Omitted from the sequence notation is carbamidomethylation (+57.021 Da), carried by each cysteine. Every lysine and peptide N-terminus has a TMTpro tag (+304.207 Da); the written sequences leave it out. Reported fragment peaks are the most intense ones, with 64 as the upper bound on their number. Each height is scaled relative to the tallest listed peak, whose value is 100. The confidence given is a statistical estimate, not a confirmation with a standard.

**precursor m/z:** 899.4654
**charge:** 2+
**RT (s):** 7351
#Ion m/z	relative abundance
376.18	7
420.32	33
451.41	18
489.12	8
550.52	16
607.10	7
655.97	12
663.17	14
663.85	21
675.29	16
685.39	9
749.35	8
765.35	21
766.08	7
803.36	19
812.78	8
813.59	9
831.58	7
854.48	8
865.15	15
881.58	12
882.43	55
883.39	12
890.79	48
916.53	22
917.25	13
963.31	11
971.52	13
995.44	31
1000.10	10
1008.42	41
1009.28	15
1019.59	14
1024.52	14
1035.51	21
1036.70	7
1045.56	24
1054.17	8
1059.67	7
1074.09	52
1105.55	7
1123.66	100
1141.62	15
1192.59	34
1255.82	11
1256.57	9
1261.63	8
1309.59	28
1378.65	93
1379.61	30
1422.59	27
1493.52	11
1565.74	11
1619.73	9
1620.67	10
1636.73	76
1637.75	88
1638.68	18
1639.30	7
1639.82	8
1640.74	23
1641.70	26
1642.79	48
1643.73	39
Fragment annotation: 376.18 = y3 +SNR, 489.12 = y4 +I, 675.29 = y5 +W, 803.36 = y6 +Q, 916.53 = y7 +I, 1045.56 = y8 +E, 1192.59 = y9 +F, 1378.65 = y10 +W, 420.32 = b1 +D, 882.43 = b4 +WFE, 995.44 = b5 +I, 1123.66 = b6 +Q, 1309.59 = b7 +W, 1422.59 = b8 +I, 1105.55 = b6-H2O, 854.48 = a4, 890.79 = prec-H2O 2+, 883.39 = b4 13C, 1379.61 = y10 13C
Rank 1: DWFEIQWISNR
Confidence in the match: 99%
Alternative assignments: -
Mods: only the fixed ones
Formula: C78[13C]7H121N19[15N]2O22
Calculated mass: 1796.9171 Da
Explained intensity: 42%
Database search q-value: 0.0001

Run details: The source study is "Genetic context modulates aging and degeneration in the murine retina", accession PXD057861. The analysed material came from Mus musculus. Recorded for this sample: material: retina; mixed conditions: nine mouse strains at 4, 12 and 18 months, both sexes, plus pooled carrier channel. Peptides were generated by digestion with trypsin. Instrument: Orbitrap Eclipse, CID. Fragment m/z values are accurate only to about 0.5.